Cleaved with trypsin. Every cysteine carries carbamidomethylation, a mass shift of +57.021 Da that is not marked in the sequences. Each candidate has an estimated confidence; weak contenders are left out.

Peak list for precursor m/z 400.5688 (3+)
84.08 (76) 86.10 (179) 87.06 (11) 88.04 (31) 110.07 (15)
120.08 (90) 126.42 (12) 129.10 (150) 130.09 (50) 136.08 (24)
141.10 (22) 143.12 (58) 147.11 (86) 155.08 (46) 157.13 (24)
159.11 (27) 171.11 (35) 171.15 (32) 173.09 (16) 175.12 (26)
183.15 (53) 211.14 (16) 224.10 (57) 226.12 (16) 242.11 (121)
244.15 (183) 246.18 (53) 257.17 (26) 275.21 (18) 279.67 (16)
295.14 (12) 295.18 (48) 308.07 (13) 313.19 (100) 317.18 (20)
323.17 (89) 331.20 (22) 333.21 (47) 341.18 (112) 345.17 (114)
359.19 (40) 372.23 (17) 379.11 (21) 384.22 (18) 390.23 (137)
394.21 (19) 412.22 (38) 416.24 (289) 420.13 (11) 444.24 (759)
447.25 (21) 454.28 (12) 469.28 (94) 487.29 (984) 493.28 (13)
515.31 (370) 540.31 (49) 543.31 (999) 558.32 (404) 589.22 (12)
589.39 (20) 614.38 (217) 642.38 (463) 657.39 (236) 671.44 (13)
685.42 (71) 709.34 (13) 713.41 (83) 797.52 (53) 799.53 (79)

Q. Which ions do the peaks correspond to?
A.
- y1, 147.11
- y2, 246.18
- y3, 333.21
- y4, 390.23
- y5, 487.29
- y5^2, 244.15
- y6, 558.32
- y6^2, 279.67
- y7, 657.39
- b3, 345.17
- b3^2, 173.09
- b4, 444.24
- b5, 543.31
- b6, 642.38
- b7, 713.41
- y1-18, 129.10
- y1-17, 130.09
- y4-18, 372.23
- y5-18, 469.28
- y6-18, 540.31
- a3, 317.18
- a4, 416.24
- a5, 515.31
- a6, 614.38
- int(VA-28), 143.12
- int(PG), 155.08
- int(VA), 171.11
- int(PGS-18), 224.10
- int(APG), 226.12
- int(PGS), 242.11
- int(PGSV), 341.18
- immonium K-17, 84.08

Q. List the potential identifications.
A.
1) RGMVVVAPGSVK [99%]

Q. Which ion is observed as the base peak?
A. The annotation at m/z 543.31 is b5, which stands for the first 5 residues (RGMVV), charge 1+.

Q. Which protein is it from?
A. Elongation factor Tu (SMACR_02588, A0A8S8ZRP3), residues 380 to 391.

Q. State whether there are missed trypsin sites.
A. Yes: after R1 (1 in all).